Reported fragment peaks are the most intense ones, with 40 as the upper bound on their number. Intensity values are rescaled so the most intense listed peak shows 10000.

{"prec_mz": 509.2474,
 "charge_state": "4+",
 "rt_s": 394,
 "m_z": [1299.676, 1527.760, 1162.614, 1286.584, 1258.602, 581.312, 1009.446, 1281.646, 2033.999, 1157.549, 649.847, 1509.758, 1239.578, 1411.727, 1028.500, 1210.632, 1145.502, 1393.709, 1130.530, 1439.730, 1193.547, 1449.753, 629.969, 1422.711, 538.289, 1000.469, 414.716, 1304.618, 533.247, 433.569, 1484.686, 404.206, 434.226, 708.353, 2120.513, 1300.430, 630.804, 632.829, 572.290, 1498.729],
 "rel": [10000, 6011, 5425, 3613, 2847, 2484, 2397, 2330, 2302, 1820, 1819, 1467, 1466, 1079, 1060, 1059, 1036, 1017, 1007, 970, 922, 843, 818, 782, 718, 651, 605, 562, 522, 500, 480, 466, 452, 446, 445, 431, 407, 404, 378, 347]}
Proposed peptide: SVREAREEAEEKSEEKQ
Estimated probability: 90%
PTMs: none
Calculated mass: 2032.9661 Da
Mass error: -2.8 ppm
Share of listed intensity explained: 15%
Bond coverage: 7 of 16
Protein: Ran-specific GTPase-activating protein (Ranbp1, P34022)
Residues: 187-203
Organism: Mus musculus
Stretches of unproven order: S1-E7, E8-A9, K12-S13, E15-K16
Peak annotations:
404.21: y3
414.72: b7^2
533.25: y4
629.97: b16^3
1028.50: b9
1157.55: b10
1286.58: b11
1484.69: b13-17

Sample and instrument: The sample originates from Mus musculus. The peptides went into the measurement without being digested by a protease. The experiment used timsTOF Pro as its mass spectrometer.